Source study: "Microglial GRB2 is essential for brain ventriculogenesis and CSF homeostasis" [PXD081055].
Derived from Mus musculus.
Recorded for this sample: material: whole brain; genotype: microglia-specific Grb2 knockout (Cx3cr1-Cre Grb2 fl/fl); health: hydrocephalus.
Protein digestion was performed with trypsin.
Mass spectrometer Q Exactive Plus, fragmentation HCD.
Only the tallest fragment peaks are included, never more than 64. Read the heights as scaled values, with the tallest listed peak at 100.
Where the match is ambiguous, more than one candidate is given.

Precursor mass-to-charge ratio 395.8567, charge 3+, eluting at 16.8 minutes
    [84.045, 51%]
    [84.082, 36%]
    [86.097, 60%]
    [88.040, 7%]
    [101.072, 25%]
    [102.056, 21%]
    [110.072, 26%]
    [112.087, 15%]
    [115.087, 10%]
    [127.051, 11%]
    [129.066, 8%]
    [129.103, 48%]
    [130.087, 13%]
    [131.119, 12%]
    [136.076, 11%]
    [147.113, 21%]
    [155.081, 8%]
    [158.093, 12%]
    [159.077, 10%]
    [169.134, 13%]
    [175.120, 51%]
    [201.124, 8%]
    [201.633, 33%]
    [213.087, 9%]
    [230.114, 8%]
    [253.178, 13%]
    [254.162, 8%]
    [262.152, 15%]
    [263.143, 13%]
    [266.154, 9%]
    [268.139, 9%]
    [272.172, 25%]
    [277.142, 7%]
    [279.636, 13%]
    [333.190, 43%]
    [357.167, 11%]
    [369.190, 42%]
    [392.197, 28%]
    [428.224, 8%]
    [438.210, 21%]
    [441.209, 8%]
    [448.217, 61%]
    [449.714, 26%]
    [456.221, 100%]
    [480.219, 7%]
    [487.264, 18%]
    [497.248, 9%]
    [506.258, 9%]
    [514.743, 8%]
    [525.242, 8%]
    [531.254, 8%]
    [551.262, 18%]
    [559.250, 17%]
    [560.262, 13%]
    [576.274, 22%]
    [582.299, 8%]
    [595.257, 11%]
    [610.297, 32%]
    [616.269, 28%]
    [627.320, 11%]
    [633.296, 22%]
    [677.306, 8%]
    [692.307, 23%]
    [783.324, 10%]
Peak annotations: 84.045 is Imm-Q-NH3, 88.040 is Imm-D, 101.072 is Imm-Q, 112.087 is Imm-R-NH3, 155.081 is internal PG, 158.093 is y1-NH3, 159.077 is internal AS, 175.120 is y1, 213.087 is internal PD, 254.162 is b2, 262.152 is y2, 268.139 is b5-H2O++, 277.142 is b5++, 279.636 is y5-H2O++, 333.190 is y3, 357.167 is y7-NH3++, 369.190 is b3, 428.224 is a4, 438.210 is b4-H2O, 448.217 is y4, 456.221 is b4, 559.250 is y5-NH3, 576.274 is y5, 582.299 is a6, 610.297 is b6, 616.269 is y6-NH3, 633.296 is y6
Possible sequences:
  RPDSPGQDASR (confidence 99%)
Modifications: none; Precursor error: -4.3 ppm; Bond coverage: 9 of 10; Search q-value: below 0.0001; Source protein: APC membrane recruitment protein 2 (Amer2, Q8CCJ4); Location: 241-251; Measured neutral mass: 1184.548 Da; Residues the ladder does not order: R1-P2